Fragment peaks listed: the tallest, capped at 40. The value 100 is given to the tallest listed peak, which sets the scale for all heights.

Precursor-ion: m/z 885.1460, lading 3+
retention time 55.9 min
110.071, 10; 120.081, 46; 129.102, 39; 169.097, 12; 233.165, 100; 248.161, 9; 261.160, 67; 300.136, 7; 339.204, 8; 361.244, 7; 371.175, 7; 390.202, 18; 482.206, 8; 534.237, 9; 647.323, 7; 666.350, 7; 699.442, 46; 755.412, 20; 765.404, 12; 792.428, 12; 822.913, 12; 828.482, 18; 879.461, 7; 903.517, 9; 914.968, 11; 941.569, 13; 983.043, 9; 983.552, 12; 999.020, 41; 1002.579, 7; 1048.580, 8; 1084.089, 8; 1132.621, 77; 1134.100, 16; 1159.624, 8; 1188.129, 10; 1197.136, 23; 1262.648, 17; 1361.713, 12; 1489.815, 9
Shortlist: {"FLEPAMAYLKKVCSMLEPLQITK": "secure, 99%"}
Modified residues: none; Precursor mass error: +2.6 ppm; Bond coverage: 14 of 22; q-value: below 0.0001; Protein: Beta-galactosidase (Amuc_1686, B2UM60); Residues whose order the peaks leave open: F1-L2, A7-K10, S14-M15, P18-Q20, T22-K23
Peak labels: y2+ at 248.161 | y3+ at 361.244 | y6+ at 699.442 | y7+ at 828.482 | y8+ at 941.569 | y10+ at 1159.624 | y11+ at 1262.648 | y12+ at 1361.713 | y13+ at 1489.815 | y17++ at 983.043 | y18++ at 1048.580 | y19++ at 1084.089 | y20++ at 1132.621 | y20+++ at 755.412 | y21++ at 1197.136 | b2+ at 261.160 | b3+ at 390.202 | y1-H2O+ at 129.102 | y21-H2O++ at 1188.129 | a2+ at 233.165 | precursor-NH3+++ at 879.461 | internal-PA at 169.097 | internal-PAM at 300.136 | internal-PLQ at 339.204 | internal-PAMA at 371.175 | internal-PAMAY at 534.237 | internal-PAMAYL at 647.323 | imm F at 120.081 | y17++ M+1 at 983.552

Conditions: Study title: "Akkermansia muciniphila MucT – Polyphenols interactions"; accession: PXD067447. Organism(s): Akkermansia muciniphila ATCC BAA-835. Sample details: strain: MucT (ATCC BAA-835); material: cells; medium: basal medium; treatment: vehicle control; time: 12 h. The protein sample was treated with trypsin for digestion. The instrument in this experiment was Orbitrap Exploris 480; ions were fragmented by HCD.